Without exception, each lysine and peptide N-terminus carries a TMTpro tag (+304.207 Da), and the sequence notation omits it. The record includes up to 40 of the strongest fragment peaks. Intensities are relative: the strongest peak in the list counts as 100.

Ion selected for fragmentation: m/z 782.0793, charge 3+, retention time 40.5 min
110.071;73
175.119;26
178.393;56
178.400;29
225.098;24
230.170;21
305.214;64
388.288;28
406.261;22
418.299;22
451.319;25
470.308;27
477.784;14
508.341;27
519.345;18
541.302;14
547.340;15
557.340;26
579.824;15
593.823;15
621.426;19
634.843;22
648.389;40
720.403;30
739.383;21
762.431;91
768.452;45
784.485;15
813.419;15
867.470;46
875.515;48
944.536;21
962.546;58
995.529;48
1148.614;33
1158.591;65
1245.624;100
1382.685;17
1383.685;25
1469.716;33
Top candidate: TLENISHSYQFYSPVVR
Confidence: near certain, 99%
Lower-ranked matches: n/a
Modifications: only the fixed ones | Elemental formula: C101[13C]7H163N25[15N]2O31 | Calculated monoisotopic mass: 2343.2184 Da | Precursor mass error: -1.0 ppm | Bonds covered: 14 of 16 | Protein match: U3 small nucleolar RNA-associated protein 22 (UTP22, P53254) | Protein's organism: Saccharomyces cerevisiae | Stretches of unproven order: P14-V16
Annotated peaks: [(1245.624, "y10"), (762.431, "b4"), (110.071, "imm. H"), (1158.591, "y9"), (305.214, "tag ion"), (962.546, "b6"), (995.529, "y8"), (875.515, "b5"), (867.470, "y7"), (648.389, "b3"), (1469.716, "y12"), (720.403, "y6"), (470.308, "y4"), (175.119, "y1"), (557.340, "y5"), (1383.685, "y11 isotope"), (225.098, "internal SH"), (406.261, "b1"), (739.383, "b10++"), (944.536, "b6-H2O"), (519.345, "b2"), (1382.685, "y11"), (593.823, "b8++"), (541.302, "b7-H2O++")]

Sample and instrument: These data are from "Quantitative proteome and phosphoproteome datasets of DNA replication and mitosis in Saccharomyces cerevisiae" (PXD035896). The sample was obtained from Saccharomyces cerevisiae. The sample: strain: W303; material: cells; genotype: wild type; medium: YEPD (yeast extract, peptone, glucose); method: TMT isobaric labelling. Protease: trypsin. Ions fragmented via HCD.